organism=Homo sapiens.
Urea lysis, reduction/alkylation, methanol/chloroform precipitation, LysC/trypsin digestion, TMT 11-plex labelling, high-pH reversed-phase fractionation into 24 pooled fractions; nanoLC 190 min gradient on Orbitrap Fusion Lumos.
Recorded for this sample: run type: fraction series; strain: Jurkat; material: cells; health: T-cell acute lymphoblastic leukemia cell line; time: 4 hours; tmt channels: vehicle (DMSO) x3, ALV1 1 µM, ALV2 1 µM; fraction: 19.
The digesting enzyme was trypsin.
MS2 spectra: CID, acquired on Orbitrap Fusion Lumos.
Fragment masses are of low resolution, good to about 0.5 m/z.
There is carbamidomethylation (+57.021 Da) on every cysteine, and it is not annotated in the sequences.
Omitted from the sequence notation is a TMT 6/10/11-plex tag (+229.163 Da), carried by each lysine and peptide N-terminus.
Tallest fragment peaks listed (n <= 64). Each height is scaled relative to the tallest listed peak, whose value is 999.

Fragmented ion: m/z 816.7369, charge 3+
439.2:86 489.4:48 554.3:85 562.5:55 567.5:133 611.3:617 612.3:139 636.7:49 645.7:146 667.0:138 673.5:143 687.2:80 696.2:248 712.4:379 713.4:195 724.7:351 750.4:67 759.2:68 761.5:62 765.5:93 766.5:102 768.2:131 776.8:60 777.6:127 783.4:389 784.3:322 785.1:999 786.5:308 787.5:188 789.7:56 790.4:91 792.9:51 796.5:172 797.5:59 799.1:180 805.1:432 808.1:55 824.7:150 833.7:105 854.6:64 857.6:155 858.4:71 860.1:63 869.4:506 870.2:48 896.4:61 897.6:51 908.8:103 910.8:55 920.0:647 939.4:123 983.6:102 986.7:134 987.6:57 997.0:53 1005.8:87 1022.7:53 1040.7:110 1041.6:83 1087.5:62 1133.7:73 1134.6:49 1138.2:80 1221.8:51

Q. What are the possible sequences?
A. GCLLIAEM[+15.9949]SSTGSLATGDYTR (99%)

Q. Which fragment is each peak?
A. 439.2 (y3) | 554.3 (y4) | 567.5 (b8^2) | 611.3 (y5) | 612.3 (y5 M+1) | 673.5 (b4) | 712.4 (y6) | 713.4 (y6 M+1) | 724.7 (b12-18^2) | 765.5 (y7-18) | 783.4 (y7) | 786.5 (b5) | 787.5 (b5 M+1) | 796.5 (y15^2) | 833.7 (b14^2) | 857.6 (b6) | 858.4 (b6 M+1) | 860.1 (b15-18^2) | 869.4 (b15^2) | 896.4 (y8) | 983.6 (y9) | 986.7 (b7) | 987.6 (b7 M+1) | 1005.8 (b18^2) | 1040.7 (y10) | 1041.6 (y10 M+1) | 1133.7 (b8) | 1134.6 (b8 M+1)